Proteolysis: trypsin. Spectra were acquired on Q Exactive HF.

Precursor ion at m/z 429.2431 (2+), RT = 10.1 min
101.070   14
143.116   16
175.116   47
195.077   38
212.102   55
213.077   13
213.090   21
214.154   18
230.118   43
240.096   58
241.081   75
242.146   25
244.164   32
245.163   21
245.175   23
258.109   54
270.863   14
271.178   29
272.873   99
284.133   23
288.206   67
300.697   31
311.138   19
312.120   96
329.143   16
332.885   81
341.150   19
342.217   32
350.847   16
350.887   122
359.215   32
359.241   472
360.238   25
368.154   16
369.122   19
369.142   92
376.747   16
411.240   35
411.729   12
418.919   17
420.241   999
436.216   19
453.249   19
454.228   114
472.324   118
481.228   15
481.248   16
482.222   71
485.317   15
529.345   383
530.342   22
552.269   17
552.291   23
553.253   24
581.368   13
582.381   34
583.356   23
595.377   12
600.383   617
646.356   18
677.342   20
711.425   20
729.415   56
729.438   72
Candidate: QEAGIALR (0.99)
PTMs: none; Theoretical neutral mass: 856.4767 Da; Intensity explained: 75%; Bonds covered: 7 of 7; Observed mass: 856.472 Da
Peak annotations:
  101.07 a1
  175.12 y1
  230.12 a2
  240.10 b2-H2O
  241.08 b2-NH3
  258.11 b2
  271.18 y2-NH3
  288.21 y2
  300.70 y6^2+
  311.14 b3-H2O
  312.12 b3-NH3
  329.14 b3
  342.22 y3-NH3
  359.24 y3
  368.15 b4-H2O
  369.14 b4-NH3
  420.24 parent-H2O^2+
  472.32 y4
  481.25 b5-H2O
  482.22 b5-NH3
  529.35 y5
  552.27 b6-H2O
  553.25 b6-NH3
  583.36 y6-NH3
  600.38 y6
  711.43 y7-H2O
  729.42 y7